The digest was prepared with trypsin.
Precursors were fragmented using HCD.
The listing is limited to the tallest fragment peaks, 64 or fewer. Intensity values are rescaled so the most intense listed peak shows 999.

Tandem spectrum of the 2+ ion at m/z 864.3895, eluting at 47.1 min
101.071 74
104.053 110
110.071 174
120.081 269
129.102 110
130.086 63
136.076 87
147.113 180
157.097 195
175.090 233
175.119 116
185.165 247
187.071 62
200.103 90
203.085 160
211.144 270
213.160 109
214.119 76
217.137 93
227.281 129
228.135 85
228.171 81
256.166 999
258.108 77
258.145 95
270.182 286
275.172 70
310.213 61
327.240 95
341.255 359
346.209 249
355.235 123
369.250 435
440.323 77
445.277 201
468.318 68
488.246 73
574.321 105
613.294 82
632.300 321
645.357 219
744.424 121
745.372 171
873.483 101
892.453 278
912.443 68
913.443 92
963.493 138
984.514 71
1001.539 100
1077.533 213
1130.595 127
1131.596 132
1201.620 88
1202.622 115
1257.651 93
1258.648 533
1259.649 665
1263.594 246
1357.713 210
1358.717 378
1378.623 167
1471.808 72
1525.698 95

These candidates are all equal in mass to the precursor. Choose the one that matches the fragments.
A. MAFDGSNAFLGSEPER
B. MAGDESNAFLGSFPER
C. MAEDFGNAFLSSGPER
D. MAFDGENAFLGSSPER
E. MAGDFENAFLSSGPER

The peptide is MAFDGENAFLGSSPER (D).

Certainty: high, 99%
What each peak is: immonium M 104.05, immonium F 120.08, a2 175.09, y1 175.12, b2 203.09, LGS internal 258.15, y4 488.25, y6 632.30, y8 892.45, y9 963.49, y10 1077.53, y12 1263.59, y13 1378.62, y14 1525.70